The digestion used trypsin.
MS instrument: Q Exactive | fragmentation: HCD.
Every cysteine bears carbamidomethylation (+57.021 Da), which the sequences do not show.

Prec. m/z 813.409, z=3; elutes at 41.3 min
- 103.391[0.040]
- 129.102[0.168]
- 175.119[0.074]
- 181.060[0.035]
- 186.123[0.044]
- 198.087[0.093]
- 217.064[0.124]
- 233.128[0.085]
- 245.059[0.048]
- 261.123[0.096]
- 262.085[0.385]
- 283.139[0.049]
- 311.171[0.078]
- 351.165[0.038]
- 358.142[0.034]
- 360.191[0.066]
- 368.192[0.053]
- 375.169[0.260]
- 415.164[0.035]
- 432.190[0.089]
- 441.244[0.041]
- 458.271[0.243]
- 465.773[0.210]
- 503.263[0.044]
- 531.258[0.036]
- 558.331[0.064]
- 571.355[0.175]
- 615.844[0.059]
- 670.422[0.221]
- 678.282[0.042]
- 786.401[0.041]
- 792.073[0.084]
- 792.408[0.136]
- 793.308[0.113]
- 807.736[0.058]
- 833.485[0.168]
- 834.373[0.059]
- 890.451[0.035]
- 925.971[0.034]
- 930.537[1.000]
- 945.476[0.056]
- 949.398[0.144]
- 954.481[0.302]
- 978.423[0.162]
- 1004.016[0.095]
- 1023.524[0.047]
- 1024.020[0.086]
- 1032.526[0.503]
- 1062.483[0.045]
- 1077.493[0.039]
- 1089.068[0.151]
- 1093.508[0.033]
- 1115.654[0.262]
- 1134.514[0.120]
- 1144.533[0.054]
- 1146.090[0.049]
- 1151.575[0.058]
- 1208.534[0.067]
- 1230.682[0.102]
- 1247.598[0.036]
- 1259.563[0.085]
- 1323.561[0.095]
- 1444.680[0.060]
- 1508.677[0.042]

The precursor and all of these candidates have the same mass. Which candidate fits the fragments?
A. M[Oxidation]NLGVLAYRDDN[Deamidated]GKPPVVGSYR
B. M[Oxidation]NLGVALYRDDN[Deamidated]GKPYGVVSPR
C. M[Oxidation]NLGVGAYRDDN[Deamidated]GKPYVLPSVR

Best fit: C
Matched fragment ions of the b and y series: 10 for A, 11 for B and 26 for C.

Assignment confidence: 0.99
What each peak is:
ion	m/z
y1	175.119
int. GK	186.123
b2-CH4SO	198.087
int. PY-CO	233.128
b2-NH3	245.059
int. PY	261.123
b2	262.085
b3-CH4SO	311.171
b3-NH3	358.142
int. PYV	360.191
b4-CH4SO	368.192
b3	375.169
b4-NH3	415.164
b4	432.190
y4-NH3	441.244
y4	458.271
y8++	465.773
a5	503.263
b5	531.258
y10++	558.331
y5	571.355
y11++	615.844
y6	670.422
p-CH4SO+++	792.073
p-CH4SO+++ isotope	792.408
p-NH3+++	807.736
y7	833.485
y15++	890.451
y16++	925.971
y8	930.537
y17-H2O++	945.476
y17++	954.481
y18++	1004.016
y19-H2O++	1023.524
y19-NH3++	1024.020
y19++	1032.526
y20++	1089.068
b10	1093.508
y10	1115.654
b11-CH4SO	1144.533
y21++	1146.090
b11	1208.534
y11	1230.682
b12-CH4SO	1259.563
b12	1323.561
b14-CH4SO	1444.680
b14	1508.677